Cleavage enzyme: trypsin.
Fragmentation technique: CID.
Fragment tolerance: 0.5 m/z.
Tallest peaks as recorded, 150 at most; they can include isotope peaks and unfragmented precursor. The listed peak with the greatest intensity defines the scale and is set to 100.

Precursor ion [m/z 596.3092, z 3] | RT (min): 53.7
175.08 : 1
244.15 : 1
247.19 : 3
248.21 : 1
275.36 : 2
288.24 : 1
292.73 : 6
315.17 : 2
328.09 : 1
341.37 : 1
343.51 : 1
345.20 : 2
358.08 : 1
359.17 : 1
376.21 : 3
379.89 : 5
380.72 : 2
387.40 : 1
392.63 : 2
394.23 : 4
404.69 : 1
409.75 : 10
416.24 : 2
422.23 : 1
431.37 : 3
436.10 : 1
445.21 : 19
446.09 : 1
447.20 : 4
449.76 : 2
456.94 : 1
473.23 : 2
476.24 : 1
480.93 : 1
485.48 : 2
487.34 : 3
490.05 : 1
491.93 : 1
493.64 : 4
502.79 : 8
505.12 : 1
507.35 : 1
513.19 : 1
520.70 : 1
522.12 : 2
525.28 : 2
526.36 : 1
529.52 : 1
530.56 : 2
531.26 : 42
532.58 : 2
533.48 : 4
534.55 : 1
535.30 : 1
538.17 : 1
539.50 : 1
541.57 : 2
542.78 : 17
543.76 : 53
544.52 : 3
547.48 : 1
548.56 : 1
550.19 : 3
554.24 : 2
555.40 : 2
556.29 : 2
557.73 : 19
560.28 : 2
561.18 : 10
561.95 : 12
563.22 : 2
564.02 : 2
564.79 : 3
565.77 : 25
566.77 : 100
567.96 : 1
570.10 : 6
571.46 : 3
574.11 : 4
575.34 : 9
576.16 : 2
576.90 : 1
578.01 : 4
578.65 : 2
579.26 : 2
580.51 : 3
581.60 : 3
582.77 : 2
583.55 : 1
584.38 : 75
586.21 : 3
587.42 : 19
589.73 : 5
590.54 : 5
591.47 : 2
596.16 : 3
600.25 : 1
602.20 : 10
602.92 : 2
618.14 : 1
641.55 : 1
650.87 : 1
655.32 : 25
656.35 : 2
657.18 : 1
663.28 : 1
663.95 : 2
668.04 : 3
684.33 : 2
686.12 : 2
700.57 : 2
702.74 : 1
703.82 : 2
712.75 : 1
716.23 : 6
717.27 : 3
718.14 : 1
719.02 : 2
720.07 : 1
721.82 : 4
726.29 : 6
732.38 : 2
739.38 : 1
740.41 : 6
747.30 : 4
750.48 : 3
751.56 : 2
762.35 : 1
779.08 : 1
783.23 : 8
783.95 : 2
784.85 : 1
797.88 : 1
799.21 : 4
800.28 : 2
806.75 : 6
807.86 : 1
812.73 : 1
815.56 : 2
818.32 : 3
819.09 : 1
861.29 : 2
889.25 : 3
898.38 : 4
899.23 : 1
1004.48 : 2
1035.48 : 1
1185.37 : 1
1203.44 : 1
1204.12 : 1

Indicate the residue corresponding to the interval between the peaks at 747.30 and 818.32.
Here the gap is 71.02, a match for alanine (A) with its residue mass of 71.04.

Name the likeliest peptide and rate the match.
- (tmt)-ETASEAADGAAPAAGLR: 99%

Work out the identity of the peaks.
  566.77 b10^2
  584.38 y6
  531.26 b3 or b9^2
  655.32 y7
  445.21 b7^2
  557.73 b10-18^2
  409.75 b6^2
  602.20 b11^2
  502.79 b8^2
  783.23 y9
  726.29 y8
  898.38 y10
  721.82 b14^2
  747.30 b5
  889.25 b7
  818.32 b6
  487.34 y5
  656.35 y7 isotope
  345.20 y3
  449.76 y10^2
  899.23 y10 isotope

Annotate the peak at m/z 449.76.
m/z 449.76, ion y10^2, the last 10 residues (DGAAPAAGLR), charge 2+.

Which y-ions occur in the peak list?
y3, y5, y6, y7, y8, y9 and y10.